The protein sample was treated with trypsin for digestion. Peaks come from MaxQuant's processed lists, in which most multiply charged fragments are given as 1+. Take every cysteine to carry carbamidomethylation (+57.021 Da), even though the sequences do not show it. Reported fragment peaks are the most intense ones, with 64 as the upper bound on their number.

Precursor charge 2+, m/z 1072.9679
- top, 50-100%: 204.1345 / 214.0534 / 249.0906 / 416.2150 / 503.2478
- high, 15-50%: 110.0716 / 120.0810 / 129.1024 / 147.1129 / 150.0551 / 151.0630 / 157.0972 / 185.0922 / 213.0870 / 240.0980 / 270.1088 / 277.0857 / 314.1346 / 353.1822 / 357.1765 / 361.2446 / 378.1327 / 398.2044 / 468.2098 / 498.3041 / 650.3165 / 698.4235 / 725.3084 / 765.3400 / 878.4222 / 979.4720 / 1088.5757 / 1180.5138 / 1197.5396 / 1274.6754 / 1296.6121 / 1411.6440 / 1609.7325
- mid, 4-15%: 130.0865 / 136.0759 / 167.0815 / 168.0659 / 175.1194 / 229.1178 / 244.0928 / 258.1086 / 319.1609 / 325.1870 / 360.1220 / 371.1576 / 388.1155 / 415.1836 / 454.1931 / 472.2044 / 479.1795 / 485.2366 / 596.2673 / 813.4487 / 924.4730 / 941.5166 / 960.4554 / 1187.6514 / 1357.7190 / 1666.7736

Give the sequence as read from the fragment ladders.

Precursor at m/z 1072.9679 and 2+, hence neutral mass 2143.921 Da.

y series read C-terminus first; origin at water plus a proton (19.018):
y1 147.1129: +128.0951 = K
y2 204.1345: +57.0216 = G
y3 319.1609: +115.0264 = D
y4 416.2150: +97.0541 = P
y5 503.2478: +87.0328 = S
y6 650.3165: +147.0687 = F
y7 765.3400: +115.0235 = D
y8 878.4222: +113.0822 = L/I
y9 979.4720: +101.0498 = T
y ion 1197.5396: +218.0676 = a gap that fits A + M(+15.99), or M + S (order open)
y ion 1296.6121: +99.0725 = V
y ion 1411.6440: +115.0319 = D
y ion 1609.7325: +198.0885 = a gap that fits P + T (order open)
y ion 1666.7736: +57.0411 = G
Beyond the last y ion, up to the whole peptide (MH+): 478.15 = a stretch of undetermined residues

For the b series, read from the N-terminus and start from a proton (1.007):
b2 249.0906: +248.0833 = a gap that fits M(+15.99) + T (order open)
b3 378.1327: +129.0421 = E
b4 479.1795: +101.0468 = T

Reading, N- to C-terminus: [248.0833 Da]ETG[198.0885 Da]DV[218.0676 Da]TLDFSPDGK (unresolved stretches are given as masses). L = Leu or Ile.

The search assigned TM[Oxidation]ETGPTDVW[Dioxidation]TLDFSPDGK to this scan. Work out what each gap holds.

- TM[Oxidation]: calculated 248.083, observed 248.0833
- PT: calculated 198.100, observed 198.0885
- W[Dioxidation]: calculated 218.069, observed 218.0676
Total: 2143.926 Da calculated, 2143.921 Da from the precursor.

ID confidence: probable, 90%
Interpreted peaks:
mz,ion
120.0810,immonium F
129.1024,y1-H2O
130.0865,y1-NH3
147.1129,y1
185.0922,b2-CH4SO
204.1345,y2
213.0870,internal-PD
229.1178,internal-LD
249.0906,b2
270.1088,internal-PDG
277.0857,internal-M[Oxidation]E
314.1346,b3-CH4SO
319.1609,y3
357.1765,internal-TGPT
360.1220,b3-H2O
371.1576,internal-GPTD
378.1327,b3
398.2044,y4-H2O
415.1836,b4-CH4SO
416.2150,y4
472.2044,b5-CH4SO
479.1795,b4
485.2366,y5-H2O
503.2478,y5
650.3165,y6
765.3400,y7
878.4222,y8
979.4720,y9
1180.5138,y10-NH3
1197.5396,y10
1296.6121,y11
1411.6440,y12
1609.7325,y14
1666.7736,y15